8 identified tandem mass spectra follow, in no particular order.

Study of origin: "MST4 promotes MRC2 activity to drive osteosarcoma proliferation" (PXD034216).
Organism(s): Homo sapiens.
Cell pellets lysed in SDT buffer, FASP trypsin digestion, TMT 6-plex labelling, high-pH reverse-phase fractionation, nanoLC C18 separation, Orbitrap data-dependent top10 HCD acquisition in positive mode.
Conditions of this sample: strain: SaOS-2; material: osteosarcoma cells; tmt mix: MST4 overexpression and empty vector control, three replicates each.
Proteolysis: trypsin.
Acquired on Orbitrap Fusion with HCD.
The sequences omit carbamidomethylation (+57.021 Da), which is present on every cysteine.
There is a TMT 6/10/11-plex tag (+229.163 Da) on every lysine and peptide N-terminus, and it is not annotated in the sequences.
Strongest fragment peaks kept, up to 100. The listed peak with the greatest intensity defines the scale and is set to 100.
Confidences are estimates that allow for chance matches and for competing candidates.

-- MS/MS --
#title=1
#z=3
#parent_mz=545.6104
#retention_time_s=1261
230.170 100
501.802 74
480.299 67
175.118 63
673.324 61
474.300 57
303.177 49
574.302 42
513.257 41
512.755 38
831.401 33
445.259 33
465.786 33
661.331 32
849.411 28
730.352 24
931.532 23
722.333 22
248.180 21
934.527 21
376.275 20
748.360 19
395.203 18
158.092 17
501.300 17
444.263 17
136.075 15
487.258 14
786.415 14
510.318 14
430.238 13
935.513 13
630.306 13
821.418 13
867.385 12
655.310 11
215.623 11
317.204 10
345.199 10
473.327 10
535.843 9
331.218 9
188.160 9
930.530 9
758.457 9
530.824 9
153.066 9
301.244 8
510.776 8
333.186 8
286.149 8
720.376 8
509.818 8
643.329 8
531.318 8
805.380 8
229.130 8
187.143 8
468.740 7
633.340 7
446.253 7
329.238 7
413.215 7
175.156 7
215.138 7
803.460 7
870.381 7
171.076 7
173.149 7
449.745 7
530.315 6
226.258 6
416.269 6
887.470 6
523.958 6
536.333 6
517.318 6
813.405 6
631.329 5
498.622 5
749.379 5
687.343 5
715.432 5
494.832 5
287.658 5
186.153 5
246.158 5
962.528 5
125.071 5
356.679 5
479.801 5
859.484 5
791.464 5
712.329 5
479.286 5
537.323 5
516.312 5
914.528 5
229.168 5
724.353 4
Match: SQESSTLEGGPSAR (0.99)
Ions assigned: {"y1-17": 158.092, "y1": 175.118, "y4^2": 215.623, "y2-17": 229.130, "tag ion": 230.170, "y2": 246.158, "b1": 317.204, "y3": 333.186, "y4-17": 413.215, "y4": 430.238, "b2": 445.259, "y5": 487.258, "b3": 574.302, "a4": 633.340, "b4-18": 643.329, "y7-18": 655.310, "b4": 661.331, "y7": 673.324, "b5-18": 730.352, "b5": 748.360, "y8": 786.415, "a6": 821.418, "b6-18": 831.401, "b6": 849.411, "y9": 887.470}

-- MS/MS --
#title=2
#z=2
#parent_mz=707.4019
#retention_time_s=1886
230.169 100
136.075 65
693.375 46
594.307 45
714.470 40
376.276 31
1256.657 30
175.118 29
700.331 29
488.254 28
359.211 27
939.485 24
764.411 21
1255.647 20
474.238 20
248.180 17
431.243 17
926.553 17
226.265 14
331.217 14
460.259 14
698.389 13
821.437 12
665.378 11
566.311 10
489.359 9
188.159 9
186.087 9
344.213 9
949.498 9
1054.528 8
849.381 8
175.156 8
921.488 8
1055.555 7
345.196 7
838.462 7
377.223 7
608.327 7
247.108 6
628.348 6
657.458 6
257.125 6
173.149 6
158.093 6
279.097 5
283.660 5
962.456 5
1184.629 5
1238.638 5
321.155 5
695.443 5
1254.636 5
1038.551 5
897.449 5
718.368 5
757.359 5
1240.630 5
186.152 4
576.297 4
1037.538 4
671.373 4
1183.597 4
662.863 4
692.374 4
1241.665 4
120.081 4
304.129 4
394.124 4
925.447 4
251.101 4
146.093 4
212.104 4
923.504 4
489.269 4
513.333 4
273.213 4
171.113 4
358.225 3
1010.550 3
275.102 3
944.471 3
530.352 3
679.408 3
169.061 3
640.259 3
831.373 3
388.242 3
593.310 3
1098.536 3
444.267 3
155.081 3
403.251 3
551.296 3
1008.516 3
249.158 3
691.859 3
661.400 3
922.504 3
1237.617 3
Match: EEPDGPALK (0.99)
Ions assigned: {"tag ion": 230.169, "a1": 331.217, "b1": 359.211, "y1": 376.276, "a2": 460.259, "b2": 488.254, "y2": 489.359, "y4": 657.458, "precursor-18^2": 698.389, "b4": 700.331, "y5": 714.470, "b5": 757.359, "a7": 897.449, "b7": 925.447, "y7": 926.553}

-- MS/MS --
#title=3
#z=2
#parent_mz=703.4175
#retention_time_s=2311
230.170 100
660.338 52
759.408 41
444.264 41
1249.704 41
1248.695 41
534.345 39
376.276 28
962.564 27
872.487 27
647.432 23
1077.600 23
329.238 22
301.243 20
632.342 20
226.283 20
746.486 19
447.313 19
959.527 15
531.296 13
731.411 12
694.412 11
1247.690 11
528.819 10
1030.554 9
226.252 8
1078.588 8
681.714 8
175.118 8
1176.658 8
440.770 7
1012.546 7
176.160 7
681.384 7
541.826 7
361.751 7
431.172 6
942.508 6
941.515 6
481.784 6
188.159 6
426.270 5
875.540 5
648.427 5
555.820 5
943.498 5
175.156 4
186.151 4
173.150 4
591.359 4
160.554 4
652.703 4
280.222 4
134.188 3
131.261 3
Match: VDSEVLSAK (0.99)
Ions assigned: {"tag ion": 230.170, "a1": 301.243, "b1": 329.238, "y1": 376.276, "b2": 444.264, "y2": 447.313, "y7^2": 481.784, "b3": 531.296, "y3": 534.345, "a4": 632.342, "y4": 647.432, "b4": 660.338, "precursor-18^2": 694.412, "a5": 731.411, "y5": 746.486, "b5": 759.408, "b6": 872.487, "y6": 875.540, "b7-18": 941.515, "b7": 959.527, "y7": 962.564, "b8-18": 1012.546, "b8": 1030.554, "y8": 1077.600}

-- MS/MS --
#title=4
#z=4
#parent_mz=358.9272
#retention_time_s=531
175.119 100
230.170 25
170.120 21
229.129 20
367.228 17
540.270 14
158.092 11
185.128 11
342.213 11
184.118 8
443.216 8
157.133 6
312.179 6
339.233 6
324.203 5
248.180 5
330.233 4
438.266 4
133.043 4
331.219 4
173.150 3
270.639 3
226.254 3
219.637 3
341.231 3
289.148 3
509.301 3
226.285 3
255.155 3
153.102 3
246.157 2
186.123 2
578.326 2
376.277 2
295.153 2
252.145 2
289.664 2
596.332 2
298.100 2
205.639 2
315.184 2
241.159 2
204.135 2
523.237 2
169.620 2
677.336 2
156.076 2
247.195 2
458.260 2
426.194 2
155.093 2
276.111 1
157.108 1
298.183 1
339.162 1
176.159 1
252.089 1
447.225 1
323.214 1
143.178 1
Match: HAASCHPMHR (0.99)
Ions assigned: {"Imm-C(cam)": 133.043, "y1-18": 157.108, "y1-17": 158.092, "y1": 175.119, "b1^2": 184.118, "b2^2": 219.637, "tag ion": 230.170, "b3^2": 255.155, "y4^2": 270.639, "b4-18^2": 289.664, "y2-17": 295.153, "y2": 312.179, "a1": 339.233, "b1": 367.228, "y3-17": 426.194, "b2": 438.266, "y3": 443.216, "b3": 509.301, "y4": 540.270, "b4-18": 578.326, "b4": 596.332, "y5": 677.336}

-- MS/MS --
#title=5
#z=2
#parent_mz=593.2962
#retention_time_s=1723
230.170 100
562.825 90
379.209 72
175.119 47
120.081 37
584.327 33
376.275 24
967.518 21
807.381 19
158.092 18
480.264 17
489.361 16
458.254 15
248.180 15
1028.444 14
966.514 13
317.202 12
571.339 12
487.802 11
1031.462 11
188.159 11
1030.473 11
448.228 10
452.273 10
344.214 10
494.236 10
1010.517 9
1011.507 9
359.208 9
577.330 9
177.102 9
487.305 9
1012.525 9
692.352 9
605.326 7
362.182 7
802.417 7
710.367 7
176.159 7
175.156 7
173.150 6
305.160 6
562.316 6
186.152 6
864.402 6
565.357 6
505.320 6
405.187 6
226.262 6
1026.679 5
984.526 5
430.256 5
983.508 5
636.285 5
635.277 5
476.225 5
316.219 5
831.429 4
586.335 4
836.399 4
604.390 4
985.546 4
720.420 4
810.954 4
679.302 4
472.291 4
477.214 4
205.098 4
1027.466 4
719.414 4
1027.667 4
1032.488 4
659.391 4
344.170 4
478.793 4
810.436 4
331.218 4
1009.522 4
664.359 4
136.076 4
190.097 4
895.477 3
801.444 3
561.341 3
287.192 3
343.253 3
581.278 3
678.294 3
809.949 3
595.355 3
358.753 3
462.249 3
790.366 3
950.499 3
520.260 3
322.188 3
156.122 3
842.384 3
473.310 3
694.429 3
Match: NNFSDGFR (0.99)
Ions assigned: {"Imm-F": 120.081, "y1-17": 158.092, "y1": 175.119, "tag ion": 230.170, "y2-17": 305.160, "a1": 316.219, "y2": 322.188, "b1": 344.214, "y3-17": 362.182, "y3": 379.209, "a2": 430.256, "b2": 458.254, "y4-18": 476.225, "y4-17": 477.214, "y4": 494.236, "a3": 577.330, "y5": 581.278, "b3": 605.326, "a4": 664.359, "b4": 692.352, "b5-17": 790.366, "b5": 807.381, "y7": 842.384, "b6": 864.402}

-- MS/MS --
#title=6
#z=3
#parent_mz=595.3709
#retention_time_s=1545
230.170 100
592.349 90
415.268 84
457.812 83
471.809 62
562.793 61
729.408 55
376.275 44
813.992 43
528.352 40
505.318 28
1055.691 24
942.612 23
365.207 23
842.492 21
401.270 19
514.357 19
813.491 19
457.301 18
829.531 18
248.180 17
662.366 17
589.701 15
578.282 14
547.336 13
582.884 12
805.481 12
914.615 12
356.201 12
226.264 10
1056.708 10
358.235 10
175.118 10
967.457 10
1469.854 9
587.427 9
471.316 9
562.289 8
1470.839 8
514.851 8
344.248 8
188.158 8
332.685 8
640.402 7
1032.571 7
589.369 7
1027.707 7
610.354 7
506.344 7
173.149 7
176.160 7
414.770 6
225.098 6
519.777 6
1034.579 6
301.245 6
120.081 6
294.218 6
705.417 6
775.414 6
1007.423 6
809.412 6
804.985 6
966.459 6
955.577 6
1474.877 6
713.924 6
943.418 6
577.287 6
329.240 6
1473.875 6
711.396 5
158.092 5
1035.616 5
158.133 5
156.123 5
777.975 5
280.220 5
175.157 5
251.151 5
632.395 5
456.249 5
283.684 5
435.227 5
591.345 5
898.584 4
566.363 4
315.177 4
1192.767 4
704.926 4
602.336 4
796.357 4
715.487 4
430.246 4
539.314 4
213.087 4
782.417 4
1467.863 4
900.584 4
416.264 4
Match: KQNLLHSEK (0.99)
Ions assigned: {"HS internal": 225.098, "tag ion": 230.170, "LH internal": 251.151, "b1^2": 294.218, "y4-18^2": 356.201, "y4^2": 365.207, "y1": 376.275, "b3^2": 415.268, "b4^2": 471.809, "y2": 505.318, "b5^2": 528.352, "b1": 587.427, "precursor-18^3": 589.369, "precursor-17^3": 589.701, "y3": 592.349, "b7^2": 640.402, "y4-18": 711.396, "b2": 715.487, "y4": 729.408, "b3": 829.531, "y5": 842.492, "a4": 914.615, "b4": 942.612, "y6": 955.577, "a5": 1027.707, "b5": 1055.691}

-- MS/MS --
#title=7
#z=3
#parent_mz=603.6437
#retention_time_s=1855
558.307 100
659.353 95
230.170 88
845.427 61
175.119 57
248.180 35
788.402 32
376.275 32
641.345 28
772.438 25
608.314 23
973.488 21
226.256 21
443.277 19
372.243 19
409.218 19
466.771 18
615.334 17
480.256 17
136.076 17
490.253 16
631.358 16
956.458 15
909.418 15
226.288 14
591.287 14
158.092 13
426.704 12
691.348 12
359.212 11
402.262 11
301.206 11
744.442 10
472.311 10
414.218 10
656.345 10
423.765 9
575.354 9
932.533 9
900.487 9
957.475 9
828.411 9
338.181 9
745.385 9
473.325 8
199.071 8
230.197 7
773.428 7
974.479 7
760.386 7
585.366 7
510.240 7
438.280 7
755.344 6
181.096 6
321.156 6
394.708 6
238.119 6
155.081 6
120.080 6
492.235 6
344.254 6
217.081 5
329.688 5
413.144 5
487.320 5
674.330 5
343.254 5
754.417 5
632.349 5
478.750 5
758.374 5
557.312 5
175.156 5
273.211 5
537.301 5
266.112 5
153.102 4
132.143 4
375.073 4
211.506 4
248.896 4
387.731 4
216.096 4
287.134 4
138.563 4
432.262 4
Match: AAADTLQGPM(+15.99)QAAYR (0.99)
Ions assigned: {"Imm-Y": 136.076, "GP internal": 155.081, "y1-17": 158.092, "y1": 175.119, "DT-18 internal": 199.071, "DT internal": 217.081, "tag ion": 230.170, "a1": 273.211, "b1": 301.206, "y2-17": 321.156, "y2": 338.181, "b2": 372.243, "y7-64^2": 394.708, "y3": 409.218, "y7^2": 426.704, "b3": 443.277, "y4": 480.256, "b4": 558.307, "y5-17": 591.287, "y5": 608.314, "a5": 631.358, "b5-18": 641.345, "b5": 659.353, "y6-64": 691.348, "a6": 744.442, "y6": 755.344, "b6": 772.438, "y7-64": 788.402, "y8-64": 845.427, "y8": 909.418, "y9-64": 973.488}

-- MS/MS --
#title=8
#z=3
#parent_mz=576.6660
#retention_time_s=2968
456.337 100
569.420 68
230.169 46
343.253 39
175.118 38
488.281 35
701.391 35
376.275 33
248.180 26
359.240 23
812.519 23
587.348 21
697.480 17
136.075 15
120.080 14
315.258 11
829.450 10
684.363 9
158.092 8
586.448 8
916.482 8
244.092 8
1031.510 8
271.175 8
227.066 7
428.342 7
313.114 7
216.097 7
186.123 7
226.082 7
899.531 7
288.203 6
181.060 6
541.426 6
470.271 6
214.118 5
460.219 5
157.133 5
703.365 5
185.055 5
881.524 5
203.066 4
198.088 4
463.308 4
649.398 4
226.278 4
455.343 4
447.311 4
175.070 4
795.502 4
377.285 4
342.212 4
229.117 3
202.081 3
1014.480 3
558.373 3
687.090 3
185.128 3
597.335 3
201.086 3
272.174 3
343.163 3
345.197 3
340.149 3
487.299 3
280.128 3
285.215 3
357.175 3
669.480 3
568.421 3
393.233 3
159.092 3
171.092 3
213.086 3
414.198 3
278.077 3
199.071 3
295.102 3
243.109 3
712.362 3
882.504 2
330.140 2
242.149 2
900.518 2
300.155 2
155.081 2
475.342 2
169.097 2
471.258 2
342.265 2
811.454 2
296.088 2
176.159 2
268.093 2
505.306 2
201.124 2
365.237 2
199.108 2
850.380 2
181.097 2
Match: LLLQDSQNVEALR (0.99)
Ions assigned: {"AL-28 internal": 157.133, "y1-17": 158.092, "DS-28 internal": 175.070, "y1": 175.118, "DS-18 internal": 185.055, "AL internal": 185.128, "NV-28 internal": 186.123, "SQ-18 internal": 198.088, "EA internal": 201.086, "VE-28 internal": 201.124, "DS internal": 203.066, "NV internal": 214.118, "SQ internal": 216.097, "VE internal": 229.117, "tag ion": 230.169, "LQ internal": 242.149, "QN internal": 243.109, "QD internal": 244.092, "y2-17": 271.175, "y2": 288.203, "VEA internal": 300.155, "a1": 315.258, "SQN internal": 330.140, "y3-17": 342.212, "NVE internal": 343.163, "b1": 343.253, "LQD internal": 357.175, "y3": 359.240, "NVEA internal": 414.198, "a2": 428.342, "b2": 456.337, "y4-18": 470.271, "y4-17": 471.258, "y4": 488.281, "a3": 541.426, "b3": 569.420, "y5": 587.348, "a4": 669.480, "y6-17": 684.363, "b4": 697.480, "y6": 701.391, "y7": 829.450, "b6-18": 881.524, "b6-17": 882.504, "b6": 899.531, "y8": 916.482, "y9-17": 1014.480, "y9": 1031.510}